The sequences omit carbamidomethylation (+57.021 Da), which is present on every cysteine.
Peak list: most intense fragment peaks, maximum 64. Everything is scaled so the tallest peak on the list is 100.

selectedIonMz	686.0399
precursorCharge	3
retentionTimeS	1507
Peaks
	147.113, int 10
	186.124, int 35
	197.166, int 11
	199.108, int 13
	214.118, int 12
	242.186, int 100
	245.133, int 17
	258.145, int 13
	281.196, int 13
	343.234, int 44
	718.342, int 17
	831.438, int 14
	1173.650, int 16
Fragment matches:
y1: 147.113
internal GK: 186.124
internal TP: 199.108
internal GVG: 214.118
b2: 242.186
y2-17: 258.145
b3: 343.234
y7: 718.342
y8: 831.438
Top candidate: IKTPSVEEGVGKLSGGNQQK
Reliability: 0.90
Modified residues: none | Elemental formula: C87H150N26O31 | Mass error: +0.9 ppm | Share of listed intensity explained: 82% | Bonds covered: 5 of 19 | Precursor neutral mass: 2055.098 Da

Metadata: The material is from Microbacterium sp. Recorded for this sample: strain: HG3. Protein cleavage by trypsin. MS used: Q Exactive HF.